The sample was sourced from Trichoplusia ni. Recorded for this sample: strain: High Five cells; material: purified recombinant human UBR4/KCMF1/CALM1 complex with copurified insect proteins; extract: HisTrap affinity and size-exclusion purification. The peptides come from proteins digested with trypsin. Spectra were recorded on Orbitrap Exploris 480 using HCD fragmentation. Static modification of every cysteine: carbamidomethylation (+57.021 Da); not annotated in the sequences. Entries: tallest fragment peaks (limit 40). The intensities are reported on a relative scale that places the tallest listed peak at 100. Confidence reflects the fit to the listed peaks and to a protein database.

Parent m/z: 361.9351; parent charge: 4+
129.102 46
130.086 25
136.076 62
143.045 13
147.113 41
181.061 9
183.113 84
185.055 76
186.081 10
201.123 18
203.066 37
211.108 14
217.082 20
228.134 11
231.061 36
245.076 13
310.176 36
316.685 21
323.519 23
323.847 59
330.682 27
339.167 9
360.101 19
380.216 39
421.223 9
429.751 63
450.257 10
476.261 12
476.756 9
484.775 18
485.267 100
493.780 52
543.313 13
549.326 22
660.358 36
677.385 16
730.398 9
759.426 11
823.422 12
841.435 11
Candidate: DDEVQVVRGHYK
Confidence: 0.99
Modified residues: none | Chemical formula: C62H97N19O21 | Bonds covered: 8 of 11 | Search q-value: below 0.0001 | Species: Trichoplusia ni
Peak identities: {"129.102": "y_1-18", "130.086": "y_1-17", "136.076": "imm(Y)", "147.113": "y_1", "203.066": "a_2", "217.082": "int(DE-28)", "228.134": "int(VQ)", "231.061": "b_2", "245.076": "int(DE)", "310.176": "y_2", "330.682": "y_5^2+", "360.101": "b_3", "380.216": "y_6^2+", "429.751": "y_7^2+", "450.257": "int(VRGH)", "485.267": "y_8-17^2+", "493.780": "y_8^2+", "543.313": "y_9^2+", "660.358": "y_5", "759.426": "y_6"}